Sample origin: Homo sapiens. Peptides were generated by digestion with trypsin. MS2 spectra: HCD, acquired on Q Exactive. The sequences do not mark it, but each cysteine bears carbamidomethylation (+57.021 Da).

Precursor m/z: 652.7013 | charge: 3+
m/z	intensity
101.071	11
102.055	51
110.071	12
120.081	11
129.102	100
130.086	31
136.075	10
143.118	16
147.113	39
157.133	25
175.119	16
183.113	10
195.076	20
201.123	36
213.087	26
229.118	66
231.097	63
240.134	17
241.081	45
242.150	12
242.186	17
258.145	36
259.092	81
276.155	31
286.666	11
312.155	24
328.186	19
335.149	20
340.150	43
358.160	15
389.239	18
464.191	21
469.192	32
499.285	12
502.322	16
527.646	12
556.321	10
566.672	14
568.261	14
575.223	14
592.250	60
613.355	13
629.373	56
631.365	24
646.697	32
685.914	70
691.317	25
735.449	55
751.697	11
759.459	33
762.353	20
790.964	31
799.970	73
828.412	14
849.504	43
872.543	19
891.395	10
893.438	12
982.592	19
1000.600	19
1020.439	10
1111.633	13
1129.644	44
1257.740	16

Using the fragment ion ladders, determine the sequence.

The precursor sits at m/z 652.7013 with charge 3+, so the neutral mass is 1955.082 Da.

Beginning at water plus a proton (19.018), read the y ions from the C-terminus:
y1 147.113: +128.095 = K
y2 276.155: +129.042 = E
y3 389.239: +113.084 = L/I
y4 502.322: +113.083 = L/I
y5 631.365: +129.043 = E
y6 759.459: +128.094 = K
y7 872.543: +113.084 = L/I
y8 1000.600: +128.057 = Q
y9 1129.644: +129.044 = E
y10 1257.740: +128.096 = K
Step from the last y ion to MH+: 698.35 = an unread stretch

b series, N-terminal end first, starting from the mass of a proton (1.007):
b2 259.092: +258.085 = a gap consistent with E + E
b3 358.160: +99.068 = V

Joining the ladders at b 358.160 and y 1257.740: 341.20 = an unread stretch

What the steps support is [gap 258.085]V[gap 341.20]KEQLKELLEK; they leave the rest open. I and L are not distinguished.

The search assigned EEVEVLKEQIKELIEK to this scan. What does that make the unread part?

EE accounts for the 258.085 gap (calc. 258.085).
EVL accounts for the 341.20 gap (calc. 341.195).
The peptide's calculated mass is 1955.083 Da.

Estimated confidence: near certain, 99%
What each peak is: [(101.071, "imm. Q"), (102.055, "a1"), (129.102, "y1-H2O"), (130.086, "y1-NH3"), (147.113, "y1"), (201.123, "internal-EV-CO"), (229.118, "internal-EV"), (231.097, "a2"), (241.081, "b2-H2O"), (242.150, "internal-QI"), (242.186, "internal-LK"), (258.145, "y2-H2O"), (259.092, "b2"), (276.155, "y2"), (328.186, "internal-VEV"), (340.150, "b3-H2O"), (358.160, "b3"), (389.239, "y3"), (469.192, "b4-H2O"), (499.285, "internal-LKEQ"), (502.322, "y4"), (556.321, "y9-H2O^2"), (566.672, "y14^3"), (568.261, "b5-H2O"), (613.355, "y5-H2O"), (629.373, "y10^2"), (631.365, "y5"), (646.697, "precursor-H2O^3"), (685.914, "y11^2"), (735.449, "y12^2"), (759.459, "y6"), (790.964, "y13-H2O^2"), (799.970, "y13^2"), (849.504, "y14^2"), (872.543, "y7"), (982.592, "y8-H2O"), (1000.600, "y8"), (1111.633, "y9-H2O"), (1129.644, "y9"), (1257.740, "y10")]
Likely interfering peptide: KKMDADLSQLQTEVEEAVQECR (4+), giving y1 175.119, y2 335.149, y3 464.191, y4 592.250, y5 691.317, y6 762.353, y7 891.395, y8 1020.439